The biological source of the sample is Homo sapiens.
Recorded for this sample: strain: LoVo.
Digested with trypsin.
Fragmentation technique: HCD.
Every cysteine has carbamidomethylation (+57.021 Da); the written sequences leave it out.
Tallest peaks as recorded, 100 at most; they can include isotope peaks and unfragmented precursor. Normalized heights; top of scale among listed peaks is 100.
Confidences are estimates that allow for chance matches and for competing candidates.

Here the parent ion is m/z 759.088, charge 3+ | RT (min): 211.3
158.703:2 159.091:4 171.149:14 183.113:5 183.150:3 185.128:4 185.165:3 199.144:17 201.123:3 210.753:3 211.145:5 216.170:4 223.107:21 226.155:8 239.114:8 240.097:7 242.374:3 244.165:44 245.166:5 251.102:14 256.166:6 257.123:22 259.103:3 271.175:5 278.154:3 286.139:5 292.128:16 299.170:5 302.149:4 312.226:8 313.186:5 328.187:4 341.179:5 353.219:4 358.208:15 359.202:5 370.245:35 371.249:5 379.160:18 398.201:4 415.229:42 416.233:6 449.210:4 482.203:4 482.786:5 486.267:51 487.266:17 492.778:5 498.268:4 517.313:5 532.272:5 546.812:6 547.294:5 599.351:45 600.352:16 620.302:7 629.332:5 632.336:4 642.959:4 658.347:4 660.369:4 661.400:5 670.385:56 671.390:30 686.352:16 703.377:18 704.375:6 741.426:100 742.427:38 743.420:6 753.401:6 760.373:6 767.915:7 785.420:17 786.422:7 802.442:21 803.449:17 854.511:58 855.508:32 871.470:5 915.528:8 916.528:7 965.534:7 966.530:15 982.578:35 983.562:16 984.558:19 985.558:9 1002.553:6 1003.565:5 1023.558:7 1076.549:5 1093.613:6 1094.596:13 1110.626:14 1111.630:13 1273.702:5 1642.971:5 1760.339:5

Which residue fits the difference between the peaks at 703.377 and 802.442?
Gap of 99.065 observed, consistent with residue mass 99.068 for valine (V).

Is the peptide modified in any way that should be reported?
Yes, record carbamylation on the N-terminus.

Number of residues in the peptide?
A total of 21 residues.

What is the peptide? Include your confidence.
(carb)-VVKFGEVISYQQLAALAGNPK (95%)

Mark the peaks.
183.113 internal IS-H2O, 185.128 internal LA, 201.123 internal IS, 223.107 internal SY-CO, 226.155 y2-H2O, 244.165 y2, 245.166 y2 iso1, 251.102 internal SY, 256.166 internal LAA, 257.123 internal QQ, 286.139 internal GEV, 292.128 internal YQ, 313.186 internal QLA, 341.179 y3-NH3, 353.219 b3-NH3, 358.208 y3, 370.245 b3, 371.249 b3 iso1, 379.160 internal SYQ, 398.201 y4-NH3, 415.229 y4, 416.233 y4 iso1, 486.267 y5, 487.266 y5 iso1, 492.778 b9-H2O^2, 517.313 b4, 599.351 y6, 600.352 y6 iso1, 670.385 y7, 671.390 y7 iso1, 686.352 b6-NH3, 703.377 b6, 704.375 b6 iso1, 741.426 y8, 742.427 y8 iso1, 767.915 b13^2, 785.420 b7-NH3, 786.422 b7-NH3 iso1, 802.442 b7, 803.449 b7 iso1, 854.511 y9, 855.508 y9 iso1, 915.528 b8, 916.528 b8 iso1, 965.534 y10-NH3, 984.558 b9-H2O, 985.558 b9-H2O iso1, 1002.553 b9, 1003.565 b9 iso1, 1110.626 y11, 1111.630 y11 iso1

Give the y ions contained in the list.
y2, y3, y4, y5, y6, y7, y8, y9 and y11.

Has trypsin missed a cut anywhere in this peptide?
Yes; the enzyme missed 1, after K3.